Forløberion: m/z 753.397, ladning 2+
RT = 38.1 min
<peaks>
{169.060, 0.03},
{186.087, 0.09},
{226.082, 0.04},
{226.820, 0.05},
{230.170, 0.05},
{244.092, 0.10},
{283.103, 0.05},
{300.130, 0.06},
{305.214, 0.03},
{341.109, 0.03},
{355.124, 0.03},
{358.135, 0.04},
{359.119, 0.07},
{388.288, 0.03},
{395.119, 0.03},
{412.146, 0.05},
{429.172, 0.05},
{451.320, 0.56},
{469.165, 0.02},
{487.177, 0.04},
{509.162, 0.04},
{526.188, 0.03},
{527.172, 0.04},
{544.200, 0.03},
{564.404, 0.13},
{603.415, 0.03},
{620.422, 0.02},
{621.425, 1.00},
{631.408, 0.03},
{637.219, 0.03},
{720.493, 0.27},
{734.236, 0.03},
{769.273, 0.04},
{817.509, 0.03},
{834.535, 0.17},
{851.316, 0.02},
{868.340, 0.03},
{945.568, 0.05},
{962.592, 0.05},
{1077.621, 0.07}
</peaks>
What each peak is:
m/z 451.320: y1 +K[TMTpro]
m/z 564.404: y2 +I
m/z 621.425: y3 +G
m/z 720.493: y4 +V
m/z 834.535: y5 +N
m/z 962.592: y6 +Q
m/z 1077.621: y7 +D
m/z 186.087: b2 +GQ
m/z 300.130: b3 +N
m/z 429.172: b4 +E
m/z 544.200: b5 +D
m/z 603.415: y3-H2O
m/z 817.509: y5-NH3
m/z 945.568: y6-NH3
m/z 169.060: b2-NH3
m/z 283.103: b3-NH3
m/z 412.146: b4-NH3
m/z 526.188: b5-H2O
m/z 527.172: b5-NH3
m/z 769.273: b7-NH3
m/z 868.340: b8-NH3
m/z 226.082: NE-H2O internal
m/z 244.092: NE internal
m/z 341.109: NED-H2O internal
m/z 358.135: DQN internal
m/z 359.119: NED internal
m/z 487.177: QNED internal
m/z 305.214: intact tag
Top hit: GQNEDQNVGIK[TMTpro] - 99%
Mods: a TMTpro tag on K11
Monoisotopic mass: 1504.7806 Da
Matched intensity: 89%
Bond coverage: 9 of 10
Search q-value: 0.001
Order taken from the database: G1-Q2

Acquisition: Protein digestion was performed with trypsin. Instrument for these spectra: Orbitrap Fusion Lumos.